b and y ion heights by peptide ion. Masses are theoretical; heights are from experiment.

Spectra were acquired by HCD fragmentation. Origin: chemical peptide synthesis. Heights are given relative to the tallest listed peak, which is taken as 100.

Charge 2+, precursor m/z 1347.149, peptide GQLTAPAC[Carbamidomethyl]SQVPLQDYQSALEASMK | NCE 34
147.1128 12 y1
186.0873 40 b2
365.1853 15 y3
400.2191 10 b4
436.2224 26 y4
565.2650 22 y5
678.3491 14 y6
749.3862 16 y7
836.4182 20 y8
964.4768 8 y9
1127.5402 21 y10
1242.5671 12 y11
1370.6256 16 y12
1580.7625 100 y14

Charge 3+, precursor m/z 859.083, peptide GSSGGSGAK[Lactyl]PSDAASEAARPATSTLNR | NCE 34
145.0608 2 b2
175.1190 4 y1
289.1143 1 b4
490.1892 1 b7
561.2263 1 b8
579.3229 3 y11^2
687.3602 2 y13^2
722.8788 2 y14^2
758.3973 15 y15^2
761.3424 2 b9
815.9108 3 y16^2
859.4268 20 y17^2
907.9532 100 y18^2
1008.0112 20 y19^2
1043.5298 7 y20^2
1072.0405 14 y21^2
1115.5565 6 y22^2
1144.0435 3 b25^2
1144.0673 3 y23^2
1172.5780 3 y24^2
1216.0940 1 y25^2

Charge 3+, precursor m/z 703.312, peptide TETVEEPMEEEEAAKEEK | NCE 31
147.1128 39 y1
203.1026 100 y3^2
231.0975 84 b2
276.1554 19 y2
332.1452 29 b3
402.7085 2 y7^2
405.1980 7 y3
431.2137 5 b4
467.2298 1 y8^2
531.7511 2 y9^2
533.2930 7 y4
560.2562 3 b5
596.2724 3 y10^2
604.3301 13 y5
661.7927 4 y11^2
675.3672 8 y6
689.2988 4 b6
710.3190 98 y12^2
774.8403 7 y13^2
804.4098 8 y7
839.3616 24 y14^2
888.8958 7 y15^2
917.3921 3 b8
933.4524 8 y8
939.4197 10 y16^2
1003.9410 1 y17^2
1046.4347 1 b9
1062.4950 13 y9
1175.4773 1 b10
1191.5376 13 y10
1322.5780 4 y11
1419.6309 30 y12
1548.6733 2 y13
1677.7159 1 y14

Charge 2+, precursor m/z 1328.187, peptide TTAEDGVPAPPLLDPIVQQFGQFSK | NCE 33
147.1128 5 y1
203.1026 9 b2
234.1448 16 y2
274.1397 4 b3
381.2133 19 y3
403.1823 5 b4
509.2718 5 y4
518.2093 9 b5
566.2933 25 y5
575.2308 15 b6
674.2991 9 b7
713.3617 21 y6
841.4203 15 y7
858.9696 3 y15^2
907.4960 42 y16^2
969.4789 23 y8
1068.5472 26 y9
1262.6627 13 b13
1278.6841 100 y11
1393.7111 19 y12
1506.7952 8 y13
1716.9319 8 y15
1813.9847 19 y16
1814.9535 49 b18
1982.0746 7 y18

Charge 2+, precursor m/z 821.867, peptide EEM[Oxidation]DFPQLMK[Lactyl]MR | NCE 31
175.1190 20 y1
259.0925 6 b2
306.1594 3 y2
406.1279 3 b3
488.2593 13 y7^2
506.2755 13 y3
521.1548 2 b4
561.7936 2 y8^2
619.3070 3 y9^2
637.3160 14 y4
668.2232 2 b5
669.2913 2 b10^2
750.4001 11 y5
878.4587 8 y6
975.5114 100 y7
1006.4186 1 b8
1122.5798 12 y8
1237.6068 7 y9
1384.6422 2 y10

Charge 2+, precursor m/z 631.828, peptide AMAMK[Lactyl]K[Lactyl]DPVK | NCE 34
147.1128 30 y1
203.0849 72 b2
246.1812 5 y2
274.1220 43 b3
343.2340 66 y3
403.2010 18 b6^2
429.7502 8 y6^2
458.2609 24 y4
495.2704 15 y7^2
596.3092 3 y9^2
658.3770 57 y5
858.4931 70 y6
989.5336 64 y7
1060.5707 100 y8
1191.6112 4 y9

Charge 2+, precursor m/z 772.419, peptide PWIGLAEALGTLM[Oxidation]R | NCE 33
175.1190 8 y1
284.1393 100 b2
322.1544 1 y2
397.2234 10 b3
435.2384 1 y3
454.2449 14 b4
536.2861 2 y4
567.3289 5 b5
593.3076 9 y5
638.3661 2 b6
706.3916 6 y6
767.4086 2 b7
777.4287 10 y7
838.4457 2 b8
906.4713 13 y8
951.5298 1 b9
977.5084 24 y9
1090.5925 7 y10
1147.6140 40 y11
1260.6980 26 y12
1446.7773 3 y13

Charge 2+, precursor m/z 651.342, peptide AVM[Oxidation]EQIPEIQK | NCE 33
147.1128 8 y1
171.1128 16 b2
275.1714 11 y2
307.6790 1 y5^2
318.1482 18 b3
364.2211 1 y6^2
388.2554 15 y3
447.1908 6 b4
517.2980 4 y4
566.2894 2 y9^2
575.2494 8 b5
614.3508 100 y5
688.3334 5 b6
727.4349 26 y6
855.4935 9 y7
914.4288 1 b8
984.5360 20 y8
1131.5714 8 y9

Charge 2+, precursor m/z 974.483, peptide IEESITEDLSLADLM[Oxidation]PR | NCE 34
175.1190 31 y1
243.1339 25 b2
272.1717 100 y2
372.1765 6 b3
419.2071 5 y3
459.2086 10 b4
532.2912 11 y4
572.2926 3 b5
647.3181 5 y5
718.3552 10 y6
831.4393 9 y7
918.4713 12 y8
1031.5554 10 y9
1146.5823 8 y10
1275.6249 9 y11
1376.6726 14 y12

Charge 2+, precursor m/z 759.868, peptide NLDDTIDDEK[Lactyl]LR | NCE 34
175.1190 64 y1
228.1343 42 b2
288.2030 23 y2
343.1612 6 b3
488.3191 15 y3
531.2773 5 y8^2
559.2358 4 b5
617.3617 52 y4
732.3887 36 y5
847.4156 88 y6
960.4996 45 y7
1061.5474 51 y8
1176.5742 49 y9
1291.6012 100 y10

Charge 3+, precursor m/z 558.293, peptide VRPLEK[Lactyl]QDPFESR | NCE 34
175.1190 17 y1
256.1768 19 b2
262.1510 20 y2
318.1610 17 y5^2
375.6745 2 y6^2
391.1936 9 y3
398.2398 9 b6^2
462.2691 2 b7^2
466.3136 8 b4
519.7825 3 b8^2
538.2620 18 y4
595.3562 24 b5
635.3148 100 y5
750.3417 14 y6
795.4723 13 b6
878.4003 6 y7
923.5309 5 b7
1038.5579 16 b8
1078.5164 2 y8

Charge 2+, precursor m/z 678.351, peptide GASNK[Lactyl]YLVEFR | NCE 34
129.0659 10 b2
175.1190 29 y1
216.0979 7 b3
322.1874 47 y2
330.1408 7 b4
451.2299 40 y3
513.7845 1 y7^2
530.2569 11 b5
550.2984 44 y4
663.3824 68 y5
693.3203 1 b6
826.4457 100 y6
1026.5619 29 y7
1140.6047 9 y8
1227.6368 8 y9

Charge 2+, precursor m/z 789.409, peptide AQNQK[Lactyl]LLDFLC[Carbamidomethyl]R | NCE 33
175.1190 83 y1
200.1030 100 b2
314.1459 37 b3
442.2045 33 b4
642.3206 25 b5

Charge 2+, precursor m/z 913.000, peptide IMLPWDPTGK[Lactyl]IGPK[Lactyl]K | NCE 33
147.1128 6 y1
245.1318 55 b2
347.2289 3 y2
358.2159 4 b3
444.2816 14 y3
501.3031 43 y4
535.3162 10 y9^2
592.8297 1 y10^2
614.3872 17 y5
685.8694 2 y11^2
734.3958 28 y12^2
790.9377 5 y13^2
814.5033 4 y6
871.5247 9 y7
972.5724 6 y8
1069.6252 100 y9
1184.6521 44 y10
1370.7314 15 y11
1467.7842 31 y12
1580.8683 3 y13